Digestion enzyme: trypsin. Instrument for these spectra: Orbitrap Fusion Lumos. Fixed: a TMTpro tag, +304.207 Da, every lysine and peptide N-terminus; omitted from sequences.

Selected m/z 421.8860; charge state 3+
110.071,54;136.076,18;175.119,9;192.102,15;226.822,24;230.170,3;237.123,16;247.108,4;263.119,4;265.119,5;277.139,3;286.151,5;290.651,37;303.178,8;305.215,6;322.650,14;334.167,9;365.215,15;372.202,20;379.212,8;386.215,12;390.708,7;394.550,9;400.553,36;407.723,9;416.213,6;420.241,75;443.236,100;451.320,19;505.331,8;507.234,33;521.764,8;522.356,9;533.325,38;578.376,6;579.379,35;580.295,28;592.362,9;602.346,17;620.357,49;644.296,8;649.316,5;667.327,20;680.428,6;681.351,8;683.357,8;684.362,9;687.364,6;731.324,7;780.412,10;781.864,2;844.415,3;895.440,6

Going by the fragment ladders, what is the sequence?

A precursor at m/z 421.8860 with charge 3+ means a neutral mass of 1262.636 Da.

y series (read from the C-terminus; start 19.018, water plus a proton):
y1 175.119: +156.101 = R
y2 303.178: +128.059 = Q
y4 507.234: +204.056 = tentatively C + T, or G + M(+15.99), order unknown
y5 644.296: +137.062 = H
y6 731.324: +87.028 = S
y7 844.415: +113.091 = L/I
Gap between the last y ion and the whole peptide (MH+): 419.23 = D with the terminal +304.21

b ions read from the N-terminal end; the starting point is a proton (1.007):
b1 420.241: +419.234 = D with the terminal +304.21
b2 533.325: +113.084 = L/I
b3 620.357: +87.032 = S

Partial sequence: DLSH{204.056}QR. Each L may be isoleucine.

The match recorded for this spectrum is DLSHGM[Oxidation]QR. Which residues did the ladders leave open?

204.056 = GM[Oxidation] (calculated 204.057)
Whole peptide: calculated 1262.636 Da, measured 1262.636.

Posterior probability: 99%
What each peak is: 175.119 y1, 303.178 y2, 507.234 y4, 644.296 y5, 322.650 y5 2+, 731.324 y6, 844.415 y7, 420.241 b1, 533.325 b2, 620.357 b3, 379.212 b4 2+, 407.723 b5 2+, 286.151 y2-NH3, 386.215 y3-CH4SO, 443.236 y4-CH4SO, 580.295 y5-CH4SO, 290.651 y5-CH4SO 2+, 667.327 y6-CH4SO, 780.412 y7-CH4SO, 602.346 b3-H2O, 505.331 a2, 592.362 a3, 400.553 precursor-CH4SO 3+, 416.213 precursor-NH3 3+, 110.071 Imm-H, 305.215 whole tag